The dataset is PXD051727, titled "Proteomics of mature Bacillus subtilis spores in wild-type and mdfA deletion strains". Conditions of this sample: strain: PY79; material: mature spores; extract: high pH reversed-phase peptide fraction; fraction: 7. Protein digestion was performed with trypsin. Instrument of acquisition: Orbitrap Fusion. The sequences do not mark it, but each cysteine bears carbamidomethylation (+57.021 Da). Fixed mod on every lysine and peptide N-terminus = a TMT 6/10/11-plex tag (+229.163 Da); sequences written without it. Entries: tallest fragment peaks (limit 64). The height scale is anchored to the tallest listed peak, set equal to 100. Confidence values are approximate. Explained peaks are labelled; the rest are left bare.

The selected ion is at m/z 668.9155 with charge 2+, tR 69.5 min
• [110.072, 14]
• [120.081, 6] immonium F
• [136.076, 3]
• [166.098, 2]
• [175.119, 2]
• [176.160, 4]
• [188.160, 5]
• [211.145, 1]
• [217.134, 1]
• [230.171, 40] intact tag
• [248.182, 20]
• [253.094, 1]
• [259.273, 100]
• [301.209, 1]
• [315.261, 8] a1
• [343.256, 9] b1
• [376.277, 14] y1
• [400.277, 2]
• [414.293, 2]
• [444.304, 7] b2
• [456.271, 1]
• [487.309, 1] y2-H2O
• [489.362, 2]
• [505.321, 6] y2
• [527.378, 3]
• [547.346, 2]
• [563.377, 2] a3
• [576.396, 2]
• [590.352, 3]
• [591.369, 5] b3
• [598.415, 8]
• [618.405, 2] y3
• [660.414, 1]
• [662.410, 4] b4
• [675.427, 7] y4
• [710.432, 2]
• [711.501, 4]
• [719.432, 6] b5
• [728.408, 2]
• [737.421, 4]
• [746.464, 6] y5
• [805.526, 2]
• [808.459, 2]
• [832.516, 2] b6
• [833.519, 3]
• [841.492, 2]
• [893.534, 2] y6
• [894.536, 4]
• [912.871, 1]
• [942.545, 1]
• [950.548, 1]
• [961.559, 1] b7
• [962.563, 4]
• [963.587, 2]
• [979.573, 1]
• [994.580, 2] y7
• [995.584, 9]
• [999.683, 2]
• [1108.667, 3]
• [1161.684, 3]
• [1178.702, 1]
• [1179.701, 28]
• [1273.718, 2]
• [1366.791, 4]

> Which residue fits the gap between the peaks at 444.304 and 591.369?
A difference of 147.065 is observed; it matches phenylalanine (F), residue mass 147.068.

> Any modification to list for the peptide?
None.

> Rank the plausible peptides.
LTFAGIEK
Posterior probability: 0.99

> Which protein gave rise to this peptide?
Dihydrolipoyllysine-residue succinyltransferase component of 2-oxoglutarate dehydrogenase complex (odhB, P16263), residues 301 to 308.

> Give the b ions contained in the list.
b1, b2, b3, b4, b5, b6 and b7.